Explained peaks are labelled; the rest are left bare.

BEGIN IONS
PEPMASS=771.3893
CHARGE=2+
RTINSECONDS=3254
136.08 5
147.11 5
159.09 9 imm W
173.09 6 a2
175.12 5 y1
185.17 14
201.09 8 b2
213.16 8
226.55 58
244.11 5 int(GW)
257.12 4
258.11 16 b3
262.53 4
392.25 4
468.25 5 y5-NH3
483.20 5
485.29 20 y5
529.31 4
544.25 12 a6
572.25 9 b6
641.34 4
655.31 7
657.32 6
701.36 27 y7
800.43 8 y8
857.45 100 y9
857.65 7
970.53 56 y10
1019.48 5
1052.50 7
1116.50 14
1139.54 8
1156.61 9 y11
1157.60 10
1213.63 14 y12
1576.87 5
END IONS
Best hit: AEGAGWIGVSEPAAAR
Probability correct: 99%
Modified residues: none
Molecular formula: C67H104N20O22
Mass error: +0.4 ppm
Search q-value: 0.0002
Protein: Enoyl reductase (ER) domain-containing protein (FOMPIDRAFT_1116715, S8EJ12)
Observed mass: 1540.764 Da

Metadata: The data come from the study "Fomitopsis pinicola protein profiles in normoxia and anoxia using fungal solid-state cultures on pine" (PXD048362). The sample analysed here came from Fomitopsis pinicola. Enzyme: trypsin. Mass spectrometer: Orbitrap Exploris 480.